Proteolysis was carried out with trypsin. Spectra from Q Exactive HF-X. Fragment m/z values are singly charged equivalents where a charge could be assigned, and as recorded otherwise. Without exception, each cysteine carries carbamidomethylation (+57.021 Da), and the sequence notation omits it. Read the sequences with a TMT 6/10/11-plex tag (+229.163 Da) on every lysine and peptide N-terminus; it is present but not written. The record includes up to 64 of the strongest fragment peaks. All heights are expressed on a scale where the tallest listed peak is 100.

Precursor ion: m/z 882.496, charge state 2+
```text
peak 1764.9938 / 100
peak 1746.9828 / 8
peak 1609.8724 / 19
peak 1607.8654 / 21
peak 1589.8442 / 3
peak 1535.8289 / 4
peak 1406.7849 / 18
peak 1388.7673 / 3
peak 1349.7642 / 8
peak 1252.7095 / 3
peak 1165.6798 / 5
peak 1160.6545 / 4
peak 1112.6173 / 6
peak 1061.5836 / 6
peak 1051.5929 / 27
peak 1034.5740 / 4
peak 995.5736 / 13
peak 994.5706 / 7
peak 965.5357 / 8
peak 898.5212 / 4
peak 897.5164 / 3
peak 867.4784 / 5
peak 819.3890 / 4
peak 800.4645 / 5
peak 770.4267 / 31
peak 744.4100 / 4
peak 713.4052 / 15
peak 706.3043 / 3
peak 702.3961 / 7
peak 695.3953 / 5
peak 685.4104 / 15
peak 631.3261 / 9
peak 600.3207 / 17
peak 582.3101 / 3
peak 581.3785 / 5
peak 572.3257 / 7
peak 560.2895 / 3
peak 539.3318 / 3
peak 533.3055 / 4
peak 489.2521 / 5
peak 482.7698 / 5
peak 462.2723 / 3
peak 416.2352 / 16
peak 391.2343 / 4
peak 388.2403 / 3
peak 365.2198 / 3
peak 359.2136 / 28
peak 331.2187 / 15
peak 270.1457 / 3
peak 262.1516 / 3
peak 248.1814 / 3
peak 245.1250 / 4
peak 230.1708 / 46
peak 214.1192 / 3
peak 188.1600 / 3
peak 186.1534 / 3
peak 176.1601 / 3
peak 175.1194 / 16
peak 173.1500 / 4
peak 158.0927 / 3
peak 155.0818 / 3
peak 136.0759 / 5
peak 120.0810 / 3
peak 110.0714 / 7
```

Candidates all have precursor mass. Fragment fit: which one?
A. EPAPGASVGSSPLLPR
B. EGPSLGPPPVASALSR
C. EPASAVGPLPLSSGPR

B, peptide EGPSLGPPPVASALSR. The matched b and y ions number 3 for A, 15 for B and 6 for C.

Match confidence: confident, 98%
Matched peaks: 158.0927 -> y1-NH3, 175.1194 -> y1, 230.1708 -> intact tag, 245.1250 -> y2-NH3, 262.1516 -> y2, 331.2187 -> a1, 359.2136 -> b1, 365.2198 -> internal LGPP, 388.2403 -> a2, 391.2343 -> internal PPPV, 416.2352 -> b2, 462.2723 -> internal PPPVA, 533.3055 -> y5, 572.3257 -> a4, 582.3101 -> b4-H2O, 600.3207 -> b4, 685.4104 -> a5, 695.3953 -> b5-H2O, 713.4052 -> b5, 770.4267 -> b6, 800.4645 -> y8, 867.4784 -> b7, 897.5164 -> y9, 994.5706 -> y10, 1034.5740 -> y11-NH3, 1051.5929 -> y11, 1061.5836 -> b9, 1160.6545 -> b10, 1388.7673 -> y15-NH3